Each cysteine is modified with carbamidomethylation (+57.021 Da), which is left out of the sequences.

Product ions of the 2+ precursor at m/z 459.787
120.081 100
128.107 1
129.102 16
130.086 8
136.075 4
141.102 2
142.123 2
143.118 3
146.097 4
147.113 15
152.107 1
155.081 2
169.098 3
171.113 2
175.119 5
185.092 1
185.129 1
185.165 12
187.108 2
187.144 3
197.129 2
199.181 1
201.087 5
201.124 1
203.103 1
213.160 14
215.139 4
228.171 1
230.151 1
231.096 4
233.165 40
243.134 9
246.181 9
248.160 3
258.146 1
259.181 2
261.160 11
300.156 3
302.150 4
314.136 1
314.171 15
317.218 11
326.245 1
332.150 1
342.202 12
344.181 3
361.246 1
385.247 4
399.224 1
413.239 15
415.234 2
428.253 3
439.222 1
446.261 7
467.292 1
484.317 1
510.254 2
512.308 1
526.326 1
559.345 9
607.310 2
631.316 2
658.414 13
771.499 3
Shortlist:
#1 FLVLEAVK (0.99)
Modified residues: none
Calculated mass: 917.5586 Da
Intensity explained: 81%
Bond coverage: 7 of 7
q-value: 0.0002
Measured neutral mass: 917.559 Da
Residues whose order the peaks leave open: none
Identified fragments:
120.081 100 imm. F
128.107 1 none
129.102 16 y1-H2O
130.086 8 y1-NH3
136.075 4 none
141.102 2 none
142.123 2 none
143.118 3 int AV-CO
146.097 4 none
147.113 15 y1
152.107 1 none
155.081 2 none
169.098 3 none
171.113 2 int AV
175.119 5 none
185.092 1 none
185.129 1 none
185.165 12 int LV-CO
187.108 2 none
187.144 3 none
197.129 2 none
199.181 1 none
201.087 5 int EA
201.124 1 none
203.103 1 none
213.160 14 int LV
215.139 4 int LE-CO
228.171 1 y2-H2O
230.151 1 none
231.096 4 none
233.165 40 a2
243.134 9 int LE
246.181 9 y2
248.160 3 none
258.146 1 none
259.181 2 none
261.160 11 b2
300.156 3 int EAV
302.150 4 none
314.136 1 none
314.171 15 int LEA
317.218 11 y3
326.245 1 int LVL
332.150 1 none
342.202 12 int VLE
344.181 3 none
361.246 1 none
385.247 4 none
399.224 1 none
413.239 15 int VLEA
415.234 2 none
428.253 3 y4-H2O
439.222 1 none
446.261 7 y4
467.292 1 none
484.317 1 none
510.254 2 none
512.308 1 none
526.326 1 none
559.345 9 y5
607.310 2 none
631.316 2 none
658.414 13 y6
771.499 3 y7

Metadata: Organism: Treponema denticola ATCC 35405. Conditions of this sample: strain: ATCC 35405. Digestion was done with trypsin. Measurements were performed with Q Exactive as the instrument.